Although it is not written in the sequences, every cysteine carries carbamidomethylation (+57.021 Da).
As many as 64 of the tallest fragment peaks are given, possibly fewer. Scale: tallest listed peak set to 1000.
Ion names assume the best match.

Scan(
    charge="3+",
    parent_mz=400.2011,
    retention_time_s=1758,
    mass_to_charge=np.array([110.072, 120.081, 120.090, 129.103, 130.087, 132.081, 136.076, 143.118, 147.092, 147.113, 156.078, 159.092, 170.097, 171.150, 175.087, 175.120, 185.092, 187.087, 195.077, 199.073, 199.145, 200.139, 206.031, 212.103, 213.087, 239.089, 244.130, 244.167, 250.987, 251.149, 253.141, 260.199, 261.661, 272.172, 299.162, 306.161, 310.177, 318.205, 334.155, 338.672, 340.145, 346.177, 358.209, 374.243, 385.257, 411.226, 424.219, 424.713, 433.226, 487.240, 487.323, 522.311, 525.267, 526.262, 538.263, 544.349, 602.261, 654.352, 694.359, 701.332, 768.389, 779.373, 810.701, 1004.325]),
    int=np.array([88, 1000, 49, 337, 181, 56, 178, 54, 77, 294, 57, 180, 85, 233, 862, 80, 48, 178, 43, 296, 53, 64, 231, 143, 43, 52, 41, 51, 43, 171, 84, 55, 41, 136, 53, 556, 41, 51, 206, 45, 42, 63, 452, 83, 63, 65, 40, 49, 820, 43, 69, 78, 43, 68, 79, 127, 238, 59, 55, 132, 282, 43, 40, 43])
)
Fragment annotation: 147.113 (y1+ +K); 310.177 (y2+ +Y); 411.226 (y3+ +T); 525.267 (y4+ +N); 768.389 (y6+ +N(deam)K); 433.226 (y7++ +P); 526.262 (y8++ +W); 334.155 (b2+ +FW); 129.103 (y1-H2O+); 130.087 (y1-NH3+); 424.219 (y7-H2O++); 424.713 (y7-NH3++); 306.161 (a2+); 185.092 (internal PN(deam)-CO); 213.087 (internal PN(deam)); 244.130 (internal N(deam)K); 120.081 (imm. F); 136.076 (imm. Y); 159.092 (imm. W)
Assignment: FWPN(deam)KNTYK, probability 0.70; alternatively FWPNKN(deam)TYK, probability 0.30
Positional isomers that this scan does not fully resolve.

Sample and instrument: organism=Homo sapiens. Protease used: trypsin. Fragmentation mode: HCD.